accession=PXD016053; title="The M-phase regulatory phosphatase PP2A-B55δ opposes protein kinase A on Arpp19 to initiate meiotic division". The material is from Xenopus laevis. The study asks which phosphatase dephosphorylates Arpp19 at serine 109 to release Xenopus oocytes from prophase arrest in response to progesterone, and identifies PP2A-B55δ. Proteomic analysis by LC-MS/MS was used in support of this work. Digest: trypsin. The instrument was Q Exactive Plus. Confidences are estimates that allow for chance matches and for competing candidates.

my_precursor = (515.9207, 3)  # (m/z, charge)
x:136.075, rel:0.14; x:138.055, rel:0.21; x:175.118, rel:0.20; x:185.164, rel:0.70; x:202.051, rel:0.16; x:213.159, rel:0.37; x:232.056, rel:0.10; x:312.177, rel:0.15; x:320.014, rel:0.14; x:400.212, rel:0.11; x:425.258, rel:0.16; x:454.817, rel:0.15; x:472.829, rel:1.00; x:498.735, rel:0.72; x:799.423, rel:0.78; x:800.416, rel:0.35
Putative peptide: VLAM[Oxidation]SNDPNYLHR, probability 90%
Modifications: oxidation on M4
Formula: C66H104N20O21S
Calculated monoisotopic mass: 1544.7406 Da
Precursor mass error: -0.2 ppm
Bond coverage: 5 of 12
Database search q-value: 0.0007
Stretches of unproven order: V1-L2, A3-D7, P8-Y10
Labelled peaks:
799.423  y6
185.164  a2
213.159  b2
175.118  y1
425.258  y3
312.177  y2
136.075  Y immonium
400.212  y6^2